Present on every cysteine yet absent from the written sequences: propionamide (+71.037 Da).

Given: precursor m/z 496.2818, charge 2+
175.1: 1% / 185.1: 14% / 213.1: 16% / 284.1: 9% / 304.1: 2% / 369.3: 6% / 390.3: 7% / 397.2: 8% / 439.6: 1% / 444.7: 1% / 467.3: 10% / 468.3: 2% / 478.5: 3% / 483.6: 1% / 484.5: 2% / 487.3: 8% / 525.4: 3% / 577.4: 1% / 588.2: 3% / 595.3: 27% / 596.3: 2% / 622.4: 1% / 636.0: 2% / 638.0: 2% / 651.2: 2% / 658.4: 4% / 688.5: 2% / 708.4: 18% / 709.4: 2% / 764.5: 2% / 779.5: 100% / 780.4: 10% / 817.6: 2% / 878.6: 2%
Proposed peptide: LVAIQYER (very high)
PTMs: none
Calculated monoisotopic mass: 990.5498 Da
Error: -0.8 ppm
Matched intensity: 89%
Bonds covered: 5 of 7
Neutral mass: 990.549 Da
Interpreted peaks: 304.1 is y2, 467.3 is y3, 595.3 is y4, 708.4 is y5, 779.5 is y6, 390.3 is y6++, 213.1 is b2, 284.1 is b3, 397.2 is b4, 525.4 is b5, 185.1 is a2, 369.3 is a4, 487.3 is prec-H2O++, 468.3 is y3 13C, 596.3 is y4 13C, 709.4 is y5 13C, 780.4 is y6 13C

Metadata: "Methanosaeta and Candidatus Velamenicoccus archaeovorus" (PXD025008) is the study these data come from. Proteins were digested with trypsin. Fragment spectra were generated by CID and measured on LTQ Orbitrap Velos. MS2 resolution: low (0.5 m/z tolerance).